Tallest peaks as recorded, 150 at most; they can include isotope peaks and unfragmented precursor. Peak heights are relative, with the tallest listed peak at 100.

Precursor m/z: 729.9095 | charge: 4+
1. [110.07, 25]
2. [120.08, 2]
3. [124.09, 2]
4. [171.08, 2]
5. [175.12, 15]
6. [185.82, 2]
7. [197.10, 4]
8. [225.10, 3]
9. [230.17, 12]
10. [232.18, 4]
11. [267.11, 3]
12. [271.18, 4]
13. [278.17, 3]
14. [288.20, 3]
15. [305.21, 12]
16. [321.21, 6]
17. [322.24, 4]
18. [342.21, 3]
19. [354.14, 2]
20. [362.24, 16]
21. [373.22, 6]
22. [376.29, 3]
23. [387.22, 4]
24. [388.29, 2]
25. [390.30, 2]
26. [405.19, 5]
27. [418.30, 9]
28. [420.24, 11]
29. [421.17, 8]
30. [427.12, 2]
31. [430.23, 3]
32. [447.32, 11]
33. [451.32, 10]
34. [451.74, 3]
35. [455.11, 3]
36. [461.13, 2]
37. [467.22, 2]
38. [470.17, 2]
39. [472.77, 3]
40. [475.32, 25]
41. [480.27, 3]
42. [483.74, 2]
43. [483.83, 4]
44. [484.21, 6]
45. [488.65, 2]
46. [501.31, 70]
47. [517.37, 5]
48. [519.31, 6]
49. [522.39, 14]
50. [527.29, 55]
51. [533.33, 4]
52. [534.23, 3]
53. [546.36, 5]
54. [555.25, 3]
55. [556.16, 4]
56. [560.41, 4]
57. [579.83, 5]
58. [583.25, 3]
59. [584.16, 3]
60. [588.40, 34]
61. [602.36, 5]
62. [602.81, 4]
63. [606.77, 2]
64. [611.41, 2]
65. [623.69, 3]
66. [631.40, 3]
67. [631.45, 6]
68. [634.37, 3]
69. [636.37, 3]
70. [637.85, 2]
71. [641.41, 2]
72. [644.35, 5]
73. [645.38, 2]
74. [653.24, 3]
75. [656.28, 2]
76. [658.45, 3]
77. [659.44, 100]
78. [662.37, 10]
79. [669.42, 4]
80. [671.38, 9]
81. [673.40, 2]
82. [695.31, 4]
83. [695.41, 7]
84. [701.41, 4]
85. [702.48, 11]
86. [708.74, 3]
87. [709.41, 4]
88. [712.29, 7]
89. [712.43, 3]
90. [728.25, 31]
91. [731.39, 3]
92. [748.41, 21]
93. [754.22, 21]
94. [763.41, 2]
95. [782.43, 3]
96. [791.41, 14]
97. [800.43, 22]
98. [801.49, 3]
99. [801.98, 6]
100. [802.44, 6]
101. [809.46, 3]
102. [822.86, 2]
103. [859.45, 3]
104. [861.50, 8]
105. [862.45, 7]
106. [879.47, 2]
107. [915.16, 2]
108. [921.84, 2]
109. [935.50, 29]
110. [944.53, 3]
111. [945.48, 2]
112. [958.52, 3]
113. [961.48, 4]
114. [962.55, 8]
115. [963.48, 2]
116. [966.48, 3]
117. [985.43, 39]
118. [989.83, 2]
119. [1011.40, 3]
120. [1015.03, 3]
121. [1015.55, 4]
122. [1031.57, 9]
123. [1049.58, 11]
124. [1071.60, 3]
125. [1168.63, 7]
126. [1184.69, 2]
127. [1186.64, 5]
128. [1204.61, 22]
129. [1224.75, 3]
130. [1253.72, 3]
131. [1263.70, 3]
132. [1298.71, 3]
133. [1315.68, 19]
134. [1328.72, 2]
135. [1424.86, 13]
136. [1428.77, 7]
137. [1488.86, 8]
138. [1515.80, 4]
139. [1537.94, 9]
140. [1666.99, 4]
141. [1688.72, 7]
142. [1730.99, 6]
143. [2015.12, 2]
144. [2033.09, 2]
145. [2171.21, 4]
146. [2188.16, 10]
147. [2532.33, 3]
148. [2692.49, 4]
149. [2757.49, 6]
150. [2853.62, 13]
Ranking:
* (+304.21)-IQSDLTSHEISLEEM(+15.99)K(+304.21)K(+304.21), probability 99%
Mods: a TMTpro tag on the N-terminus, oxidation on M15, a TMTpro tag on K16 and a TMTpro tag on K17
Precursor error: -0.2 ppm
Backbone bonds with an ion: 11 of 16
Neutral mass: 2915.609 Da
Order not fixed by the main ion series: S3-D4, L12-K16
Fragment annotation:
451.32  y1
701.41  y6(2+)
1488.86  y7
1730.99  y9
418.30  b1
546.36  b2
748.41  b4
861.50  b5
962.55  b6
1049.58  b7
1186.64  b8
1315.68  b9
1428.77  b10
1515.80  b11
1224.75  y5-CH4SO
669.42  y6-CH4SO(2+)
1424.86  y7-CH4SO
1537.94  y8-CH4SO
1666.99  y9-CH4SO
944.53  b6-H2O
1031.57  b7-H2O
1168.63  b8-H2O
390.30  a1
110.07  H immonium
305.21  intact tag

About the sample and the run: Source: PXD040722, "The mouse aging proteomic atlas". The sample derives from Mus musculus. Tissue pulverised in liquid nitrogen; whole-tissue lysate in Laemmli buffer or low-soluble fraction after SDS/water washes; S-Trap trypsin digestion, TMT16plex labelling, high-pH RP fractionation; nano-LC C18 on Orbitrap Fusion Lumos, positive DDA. Sample conditions: strain: C57BL/6J; genotype: wild type; mixed in run: ages 6, 15, 24 and 30 months. Peptides were generated by digestion with trypsin. Data acquired on Orbitrap Fusion Lumos.